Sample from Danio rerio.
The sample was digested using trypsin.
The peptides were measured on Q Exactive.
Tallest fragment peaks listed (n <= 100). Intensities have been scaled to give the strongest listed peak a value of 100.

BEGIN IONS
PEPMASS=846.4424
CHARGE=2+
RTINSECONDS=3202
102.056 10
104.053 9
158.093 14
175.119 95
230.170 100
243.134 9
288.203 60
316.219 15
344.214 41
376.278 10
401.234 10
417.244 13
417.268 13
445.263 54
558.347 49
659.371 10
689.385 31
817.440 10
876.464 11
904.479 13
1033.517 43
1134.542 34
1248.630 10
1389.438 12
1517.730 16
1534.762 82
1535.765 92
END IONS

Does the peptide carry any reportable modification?
Reportable modification: yes; a TMT 6/10/11-plex tag on the N-terminus.

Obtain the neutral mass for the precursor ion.
1690.870 Da, found by subtracting 1.00728 from the m/z and multiplying the difference by 2.

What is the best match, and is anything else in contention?
[TMT6plex]-NTLMQSEIEELR 0.99

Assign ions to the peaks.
{"230.170": "whole tag", "175.119": "y1+", "288.203": "y2+", "445.263": "b2+", "558.347": "b3+", "1033.517": "b7+", "344.214": "b1+", "1134.542": "y9+", "689.385": "b4+", "316.219": "a1+", "158.093": "y1-NH3+", "417.268": "a2+", "904.479": "b6+", "417.244": "y3+", "102.056": "immonium E", "659.371": "y5+", "817.440": "b5+", "243.134": "EI internal", "104.053": "immonium M"}

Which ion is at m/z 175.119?
m/z 175.119 is labelled y1+, which refers to the last residue (R), charge 1+.